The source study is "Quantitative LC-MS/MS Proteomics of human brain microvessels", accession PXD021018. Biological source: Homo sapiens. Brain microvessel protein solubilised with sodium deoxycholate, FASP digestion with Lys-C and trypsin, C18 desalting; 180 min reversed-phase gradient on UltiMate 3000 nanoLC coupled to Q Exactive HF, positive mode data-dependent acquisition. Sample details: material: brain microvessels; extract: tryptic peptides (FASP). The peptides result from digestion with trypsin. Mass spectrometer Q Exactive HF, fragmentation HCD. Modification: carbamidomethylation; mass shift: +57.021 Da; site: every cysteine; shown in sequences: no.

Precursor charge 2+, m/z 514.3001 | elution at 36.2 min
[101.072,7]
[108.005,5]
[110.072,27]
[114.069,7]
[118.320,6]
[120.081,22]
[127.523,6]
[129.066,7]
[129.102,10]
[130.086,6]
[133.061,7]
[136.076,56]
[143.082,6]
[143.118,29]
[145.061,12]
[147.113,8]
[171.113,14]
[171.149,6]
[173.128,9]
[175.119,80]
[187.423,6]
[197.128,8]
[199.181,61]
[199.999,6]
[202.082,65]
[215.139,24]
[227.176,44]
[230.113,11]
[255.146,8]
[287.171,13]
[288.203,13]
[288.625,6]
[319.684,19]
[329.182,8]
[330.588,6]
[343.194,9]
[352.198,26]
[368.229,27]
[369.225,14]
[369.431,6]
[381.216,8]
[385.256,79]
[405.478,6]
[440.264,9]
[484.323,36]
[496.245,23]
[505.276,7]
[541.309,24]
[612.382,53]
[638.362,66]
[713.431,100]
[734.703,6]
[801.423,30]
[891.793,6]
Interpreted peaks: immonium Q at 101.072, int. GL-CO at 143.118, b(2) at 145.061, int. GL at 171.113, y(1) at 175.119, int. VP at 197.128, b(3) at 202.082, int. LT at 215.139, int. TQ at 230.113, y(2) at 288.203, int. TQV at 329.182, y(3)-NH3 at 368.229, y(3) at 385.256, y(4) at 484.323, y(5) at 612.382, y(6) at 713.431
Shortlist: {"SGGLTQVPLR": "almost certain"}
Modified residues: none
Elemental formula: C44H78N14O14
Mass error: +3.4 ppm
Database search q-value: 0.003
Measured neutral mass: 1026.586 Da
Order taken from the database: S1-G2